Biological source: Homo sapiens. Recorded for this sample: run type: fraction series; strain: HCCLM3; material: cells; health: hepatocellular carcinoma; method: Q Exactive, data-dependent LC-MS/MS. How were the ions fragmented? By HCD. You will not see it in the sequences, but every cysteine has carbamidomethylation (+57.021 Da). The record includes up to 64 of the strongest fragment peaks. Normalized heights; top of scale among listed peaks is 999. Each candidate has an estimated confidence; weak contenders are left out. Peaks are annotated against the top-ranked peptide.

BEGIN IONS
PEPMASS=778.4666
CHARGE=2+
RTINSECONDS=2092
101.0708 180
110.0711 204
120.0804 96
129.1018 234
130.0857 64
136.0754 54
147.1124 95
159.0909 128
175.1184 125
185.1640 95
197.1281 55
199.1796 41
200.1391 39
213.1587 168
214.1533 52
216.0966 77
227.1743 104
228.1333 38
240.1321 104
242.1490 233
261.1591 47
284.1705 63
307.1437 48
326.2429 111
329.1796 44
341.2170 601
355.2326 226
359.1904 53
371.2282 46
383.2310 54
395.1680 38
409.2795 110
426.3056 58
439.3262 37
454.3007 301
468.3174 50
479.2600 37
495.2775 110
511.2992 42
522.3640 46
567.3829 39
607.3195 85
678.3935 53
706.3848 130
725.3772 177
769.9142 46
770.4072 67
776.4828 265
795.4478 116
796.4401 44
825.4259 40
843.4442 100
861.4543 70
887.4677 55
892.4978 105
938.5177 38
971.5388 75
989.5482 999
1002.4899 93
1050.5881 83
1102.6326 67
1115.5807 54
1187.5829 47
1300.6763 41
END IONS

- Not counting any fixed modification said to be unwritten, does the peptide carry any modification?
  No, none.

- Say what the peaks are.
  - 147.1124: y1
- 284.1705: y2
- 511.2992: y4
- 795.4478: y7
- 892.4978: y8
- 989.5482: y9
- 495.2775: y9^2+
- 1102.6326: y10
- 213.1587: b2
- 341.2170: b3
- 454.3007: b4
- 567.3829: b5
- 129.1018: y1-18
- 130.0857: y1-17
- 185.1640: a2
- 426.3056: a4
- 199.1796: internal-LL-28
- 200.1391: internal-QV-28
- 214.1533: internal-LQ-28
- 227.1743: internal-LL
- 228.1333: internal-QV
- 242.1490: internal-LQ
- 355.2326: internal-LQL
- 468.3174: internal-LQLL
- 479.2600: internal-PPGQV
- 607.3195: internal-PPGQVQ
- 101.0708: Imm-Q
- 110.0711: Imm-H

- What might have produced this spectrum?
  VLQLLPPGQVQVHK (confidence 99%)